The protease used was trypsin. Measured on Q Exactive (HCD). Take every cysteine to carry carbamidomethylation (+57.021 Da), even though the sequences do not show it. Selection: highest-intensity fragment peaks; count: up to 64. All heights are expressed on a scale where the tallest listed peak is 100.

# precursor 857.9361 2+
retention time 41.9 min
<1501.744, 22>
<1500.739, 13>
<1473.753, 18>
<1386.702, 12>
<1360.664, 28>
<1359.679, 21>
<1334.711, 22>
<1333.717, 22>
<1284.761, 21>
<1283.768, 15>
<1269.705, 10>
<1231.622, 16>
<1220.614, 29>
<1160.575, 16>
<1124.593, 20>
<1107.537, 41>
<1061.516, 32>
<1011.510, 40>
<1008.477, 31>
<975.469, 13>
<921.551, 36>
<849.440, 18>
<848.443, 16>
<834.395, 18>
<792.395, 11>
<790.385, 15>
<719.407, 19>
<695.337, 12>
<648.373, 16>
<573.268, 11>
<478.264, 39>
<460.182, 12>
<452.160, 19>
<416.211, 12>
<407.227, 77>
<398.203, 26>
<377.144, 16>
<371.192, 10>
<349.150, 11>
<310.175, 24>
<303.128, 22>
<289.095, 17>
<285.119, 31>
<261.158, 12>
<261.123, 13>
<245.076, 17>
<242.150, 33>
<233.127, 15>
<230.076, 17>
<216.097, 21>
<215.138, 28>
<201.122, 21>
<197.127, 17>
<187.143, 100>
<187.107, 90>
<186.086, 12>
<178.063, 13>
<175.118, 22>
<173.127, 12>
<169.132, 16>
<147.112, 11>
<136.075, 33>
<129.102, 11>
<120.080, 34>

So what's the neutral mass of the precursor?
Computed: 1713.858 Da. Method: (m/z − 1.00728) × 2.

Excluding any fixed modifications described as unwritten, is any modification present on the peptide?
None to report.

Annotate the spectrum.
187.143 [a2] | 407.227 [y3] | 1011.510 [y9] | 478.264 [y4] | 120.080 [Imm-F] | 136.075 [Imm-Y] | 242.150 [int. AGL] | 215.138 [b2] | 310.175 [y2] | 1501.744 [y14+i] | 1124.593 [y10] | 719.407 [y7] | 197.127 [b2-H2O] | 230.076 [int. DGG] | 848.443 [y8] | 648.373 [y6] | 377.144 [int. DGGF] | 1500.739 [y14] | 416.211 [y8-NH3(2+)] | 129.102 [y1-H2O] | 573.268 [b6-H2O] | 147.112 [y1] | 371.192 [int. EAGL]

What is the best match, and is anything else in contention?
TLDGGFIYEAGLAPYK
Confidence: 0.99
Next best: none close